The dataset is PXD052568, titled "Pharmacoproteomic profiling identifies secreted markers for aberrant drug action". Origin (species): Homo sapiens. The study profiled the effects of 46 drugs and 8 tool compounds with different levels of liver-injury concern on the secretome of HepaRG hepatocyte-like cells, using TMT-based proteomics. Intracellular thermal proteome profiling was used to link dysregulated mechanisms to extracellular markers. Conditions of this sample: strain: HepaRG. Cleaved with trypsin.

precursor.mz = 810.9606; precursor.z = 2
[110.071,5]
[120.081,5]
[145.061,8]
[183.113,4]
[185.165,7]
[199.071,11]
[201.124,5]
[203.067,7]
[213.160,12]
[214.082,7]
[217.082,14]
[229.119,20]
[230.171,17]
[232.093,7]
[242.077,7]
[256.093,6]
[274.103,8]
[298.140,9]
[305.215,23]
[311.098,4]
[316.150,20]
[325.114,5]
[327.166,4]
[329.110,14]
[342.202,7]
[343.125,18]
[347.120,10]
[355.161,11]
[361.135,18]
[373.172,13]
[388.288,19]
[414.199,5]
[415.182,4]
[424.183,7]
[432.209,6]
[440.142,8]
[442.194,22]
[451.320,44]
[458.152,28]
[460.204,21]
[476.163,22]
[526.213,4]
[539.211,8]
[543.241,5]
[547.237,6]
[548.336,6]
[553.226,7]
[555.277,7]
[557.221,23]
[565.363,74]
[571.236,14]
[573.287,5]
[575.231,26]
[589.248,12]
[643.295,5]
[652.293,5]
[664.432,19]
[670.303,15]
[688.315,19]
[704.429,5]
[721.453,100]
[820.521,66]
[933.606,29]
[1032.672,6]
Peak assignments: y(1) 451.320, y(2) 565.363, y(3) 664.432, y(4) 721.453, y(5) 820.521, y(6) 933.606, y(7) 1032.672, b(2) 229.119, b(3) 316.150, b(4) 373.172, b(5) 460.204, b(6) 589.248, b(7) 688.315, y(2)-NH3 548.336, y(4)-NH3 704.429, b(3)-H2O 298.140, b(4)-H2O 355.161, b(5)-H2O 442.194, b(6)-H2O 571.236, b(7)-H2O 670.303, a(2) 201.124, a(5) 432.209, SG internal 145.061, VI-CO internal 185.165, SE-H2O internal 199.071, DS internal 203.067, VI internal 213.160, SGS-H2O internal 214.082, SE internal 217.082, SGS internal 232.093, GSE-H2O internal 256.093, GSE internal 274.103, EVI internal 342.202, DSGS internal 347.120, SGSE internal 361.135, cleaved tag 305.215
Top hit: IDSGSEVIVGVNK(+304.21), near certain, 99%
Formula: C64[13C]7H122N16[15N]2O24; Theoretical neutral mass: 1619.9055 Da; Error: +0.7 ppm; Intensity explained: 71%; Bonds covered: 11 of 12; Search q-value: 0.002; Measured neutral mass: 1619.907 Da; Residues whose order the peaks leave open: I1-D2